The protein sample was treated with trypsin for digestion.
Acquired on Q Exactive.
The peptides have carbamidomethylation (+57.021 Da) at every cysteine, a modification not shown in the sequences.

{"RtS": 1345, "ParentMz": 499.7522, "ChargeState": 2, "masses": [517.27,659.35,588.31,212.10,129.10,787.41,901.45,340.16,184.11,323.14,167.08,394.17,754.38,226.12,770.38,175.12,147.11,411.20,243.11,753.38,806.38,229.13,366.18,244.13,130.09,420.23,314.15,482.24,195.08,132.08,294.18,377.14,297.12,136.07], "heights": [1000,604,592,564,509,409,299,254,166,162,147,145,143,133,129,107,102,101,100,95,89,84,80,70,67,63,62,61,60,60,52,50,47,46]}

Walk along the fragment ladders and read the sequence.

The 2+ precursor at m/z 499.7522 corresponds to a neutral mass of 997.490 Da.

y ladder, starting at 19.018 for water plus a proton, read from the C-terminus:
y1 175.12: +156.10 = R
y? 517.27: +342.15 = a stretch of undetermined residues
y? 588.31: +71.04 = A
y? 659.35: +71.04 = A
y? 787.41: +128.06 = Q
y? 901.45: +114.04 = N
Difference between MH+ and the last y ion: 97.05 = P

b series, reading in from the N-terminus, initial value a proton (1.007):
b2 212.10: +211.09 = possibly N + P
b3 340.16: +128.06 = Q
b4 411.20: +71.04 = A
b5 482.24: +71.04 = A

From these steps alone: PNQAA<342.15>R.

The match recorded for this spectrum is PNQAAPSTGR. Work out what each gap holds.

342.15 Da is PSTG, whose residues add up to 342.154.
Whole peptide: calculated 997.494 Da, measured 997.490.

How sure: 99%
Assignments:
y5: 517.27
y7: 659.35
y6: 588.31
b2: 212.10
y8: 787.41
y9: 901.45
b3: 340.16
a2: 184.11
b3-NH3: 323.14
b4-NH3: 394.17
y8-NH3: 770.38
y1: 175.12
b4: 411.20
internal-NQ: 243.11
b9-H2O: 806.38
internal-NQA: 314.15
b5: 482.24
b2-NH3: 195.08